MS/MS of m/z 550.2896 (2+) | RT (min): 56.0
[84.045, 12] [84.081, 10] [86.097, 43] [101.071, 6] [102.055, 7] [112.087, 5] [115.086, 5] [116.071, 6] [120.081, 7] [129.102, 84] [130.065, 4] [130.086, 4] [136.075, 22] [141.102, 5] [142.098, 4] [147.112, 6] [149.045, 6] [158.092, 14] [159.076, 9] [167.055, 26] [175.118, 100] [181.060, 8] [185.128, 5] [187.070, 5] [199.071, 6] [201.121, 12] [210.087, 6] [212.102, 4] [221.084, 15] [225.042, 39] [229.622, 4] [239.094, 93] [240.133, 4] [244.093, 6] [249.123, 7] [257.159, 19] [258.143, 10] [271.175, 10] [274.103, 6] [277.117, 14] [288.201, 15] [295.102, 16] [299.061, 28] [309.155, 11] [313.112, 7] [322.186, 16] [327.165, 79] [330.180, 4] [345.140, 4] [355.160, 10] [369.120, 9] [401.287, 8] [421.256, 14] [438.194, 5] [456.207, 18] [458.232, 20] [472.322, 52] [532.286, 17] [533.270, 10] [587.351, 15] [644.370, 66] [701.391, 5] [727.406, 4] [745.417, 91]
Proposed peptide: [Gln->pyro-Glu]-QSGVTGDALLR
Estimated confidence: 99%
Intensity explained: 53% | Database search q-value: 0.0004 | Protein: Small ribosomal subunit protein uS4 (rpsD, A0A0K2G9P3) | Position in protein: 84-94 | Species: Nitrospira moscoviensis | Precursor neutral mass: 1098.565 Da | Order not shown by the fragments: Q1-S2, G3-V4
Fragment assignments:
  84.045 a1
  86.097 imm L/I
  101.071 imm Q
  112.087 imm R-NH3
  158.092 y1-NH3
  159.076 int. TG
  175.118 y1
  181.060 b2-H2O
  185.128 int. AL
  187.070 int. DA
  199.071 b2
  201.121 int. VT
  240.133 int. GVT-H2O
  244.093 int. GDA
  258.143 int. GVT
  271.175 y2-NH3
  274.103 int. TGD
  288.201 y2
  327.165 a4
  345.140 int. TGDA
  355.160 b4
  401.287 y3
  438.194 b5-H2O
  456.207 b5
  472.322 y4
  587.351 y5
  644.370 y6
  727.406 y7-H2O
  745.417 y7

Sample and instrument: The sample is from Nitrospira moscoviensis. The sample: run type: fraction series; strain: M-1; genome: NZ_CP011801.1; material: cells; medium: NOB mineral salts medium with nitrite; setting: membrane bioreactor, steady state; extract: soluble protein fraction, high pH reversed-phase fractionated; fraction: high pH fraction 3. The protein sample was treated with trypsin for digestion. The instrument used was Q Exactive.